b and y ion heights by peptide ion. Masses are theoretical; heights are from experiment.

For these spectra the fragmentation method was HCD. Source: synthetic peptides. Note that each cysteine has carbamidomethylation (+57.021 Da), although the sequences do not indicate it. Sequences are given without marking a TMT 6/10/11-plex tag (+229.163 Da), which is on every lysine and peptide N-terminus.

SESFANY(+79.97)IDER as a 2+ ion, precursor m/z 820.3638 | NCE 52
175.119 <91>[y1] 304.162 <100>[y2] 317.202 <31>[b1]
419.188 <3>[y3] 446.245 <39>[b2] 533.277 <45>[b3]
680.345 <29>[b4] 751.382 <12>[b5] 865.425 <9>[b6]

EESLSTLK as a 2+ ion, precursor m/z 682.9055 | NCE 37
359.213 <77>[b1] 376.276 <100>[y1] 488.255 <78>[b2]
489.360 <50>[y2] 575.287 <98>[b3] 590.407 <41>[y3]
677.440 <79>[y4] 688.371 <74>[b4] 775.404 <65>[b5]
790.524 <26>[y5] 876.451 <54>[b6] 877.556 <35>[y6]
989.535 <33>[b7] 1006.598 <41>[y7]

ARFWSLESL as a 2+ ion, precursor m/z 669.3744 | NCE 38
132.102 <20>[y1] 219.134 <38>[y2] 301.207 <3>[b1]
348.177 <1>[y3] 395.732 <5>[b4 2+] 439.248 <29>[b5 2+]
457.308 <7>[b2] 495.790 <21>[b6 2+] 560.311 <100>[b7 2+]
603.827 <33>[b8 2+] 790.456 <3>[b4] 877.488 <12>[b5]
990.572 <9>[b6] 1037.542 <2>[y8] 1119.615 <14>[b7]
1206.647 <2>[b8]